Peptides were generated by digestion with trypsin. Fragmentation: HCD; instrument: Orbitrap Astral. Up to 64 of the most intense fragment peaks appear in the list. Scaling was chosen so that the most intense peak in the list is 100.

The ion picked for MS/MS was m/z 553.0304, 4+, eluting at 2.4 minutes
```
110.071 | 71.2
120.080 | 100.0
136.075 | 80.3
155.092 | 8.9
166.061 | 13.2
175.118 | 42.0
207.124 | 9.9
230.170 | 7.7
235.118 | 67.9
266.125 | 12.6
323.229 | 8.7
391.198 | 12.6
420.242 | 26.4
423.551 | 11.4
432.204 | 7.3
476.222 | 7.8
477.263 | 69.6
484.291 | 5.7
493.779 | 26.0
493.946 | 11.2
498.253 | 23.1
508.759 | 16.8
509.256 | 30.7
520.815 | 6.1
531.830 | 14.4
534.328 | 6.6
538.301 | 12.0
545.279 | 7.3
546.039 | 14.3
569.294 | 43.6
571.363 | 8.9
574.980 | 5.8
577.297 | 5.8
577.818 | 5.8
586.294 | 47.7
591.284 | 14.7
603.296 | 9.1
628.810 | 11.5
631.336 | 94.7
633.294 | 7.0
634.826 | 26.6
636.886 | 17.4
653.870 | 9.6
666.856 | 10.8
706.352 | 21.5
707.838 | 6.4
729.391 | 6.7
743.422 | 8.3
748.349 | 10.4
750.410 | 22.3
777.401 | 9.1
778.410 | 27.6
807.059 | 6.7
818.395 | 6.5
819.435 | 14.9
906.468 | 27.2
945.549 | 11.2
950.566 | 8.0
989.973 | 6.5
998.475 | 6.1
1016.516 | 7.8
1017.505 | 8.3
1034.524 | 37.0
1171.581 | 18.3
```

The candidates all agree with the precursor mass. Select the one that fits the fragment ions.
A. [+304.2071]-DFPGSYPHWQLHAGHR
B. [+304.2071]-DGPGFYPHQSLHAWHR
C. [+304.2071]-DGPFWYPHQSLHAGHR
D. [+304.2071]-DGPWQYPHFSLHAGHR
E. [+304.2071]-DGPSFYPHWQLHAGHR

B, which is [+304.2071]-DGPGFYPHQSLHAWHR. Matched b and y ions: 4 for A, 17 for B, 6 for C, 6 for D and 6 for E.

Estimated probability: 0.99
Labelled peaks: imm(H) 110.071, imm(F) 120.080, imm(Y) 136.075, y1 175.118, int. PH-CO 207.124, int. PH 235.118, int. HQ 266.125, y9+++ 391.198, b1 420.242, y10+++ 423.551, b2 477.263, y3 498.253, y8-H2O++ 508.759, y8-NH3++ 509.256, y4 569.294, y9-H2O++ 577.297, y9++ 586.294, b4 631.336, y10++ 634.826, y5 706.352, y11-NH3++ 707.838, a5 750.410, b5 778.410, y13++ 818.395, y6 819.435, y7 906.468, y8-H2O 1016.516, y8-NH3 1017.505, y8 1034.524, y9 1171.581